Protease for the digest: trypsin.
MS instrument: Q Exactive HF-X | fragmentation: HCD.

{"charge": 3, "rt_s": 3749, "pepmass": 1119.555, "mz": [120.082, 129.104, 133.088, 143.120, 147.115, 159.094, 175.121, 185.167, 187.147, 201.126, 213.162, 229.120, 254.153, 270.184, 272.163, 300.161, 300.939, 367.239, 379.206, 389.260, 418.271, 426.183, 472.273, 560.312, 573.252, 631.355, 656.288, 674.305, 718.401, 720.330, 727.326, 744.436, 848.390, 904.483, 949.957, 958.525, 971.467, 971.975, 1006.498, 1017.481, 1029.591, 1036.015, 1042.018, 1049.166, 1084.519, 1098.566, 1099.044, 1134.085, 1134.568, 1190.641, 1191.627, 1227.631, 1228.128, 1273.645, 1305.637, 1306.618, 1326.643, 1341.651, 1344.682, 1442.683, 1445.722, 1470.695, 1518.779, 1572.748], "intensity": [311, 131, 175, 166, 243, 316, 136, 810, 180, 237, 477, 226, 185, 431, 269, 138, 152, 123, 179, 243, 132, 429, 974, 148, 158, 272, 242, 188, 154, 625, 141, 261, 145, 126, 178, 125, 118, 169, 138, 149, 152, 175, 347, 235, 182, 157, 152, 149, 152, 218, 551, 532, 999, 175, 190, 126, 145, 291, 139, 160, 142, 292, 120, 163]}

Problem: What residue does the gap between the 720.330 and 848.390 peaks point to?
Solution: Subtraction gives 128.060, which matches the residue mass of glutamine (Q) (128.059).

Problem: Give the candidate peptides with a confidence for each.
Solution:
* VIGFGSDANDNAIALESENILEHVQPEDMTK	confident

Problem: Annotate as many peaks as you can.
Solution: 147.115 is y1 | 379.206 is y3 | 720.330 is y6 | 848.390 is y7 | 1084.519 is y9 | 1326.643 is y11 | 949.957 is y16²⁺ | 1006.498 is y17²⁺ | 1042.018 is y18²⁺ | 1098.566 is y19²⁺ | 1134.085 is y20²⁺ | 1305.637 is y23²⁺ | 1470.695 is y27²⁺ | 1572.748 is y29²⁺ | 213.162 is b2 | 270.184 is b3 | 129.104 is y1-H2O | 185.167 is a2 | 120.082 is imm. F

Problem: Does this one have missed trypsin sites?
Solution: No missed cleavages.

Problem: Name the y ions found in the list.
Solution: y1, y3, y6, y7, y9, y11, y16, y17, y18, y19, y20, y23, y27 and y29.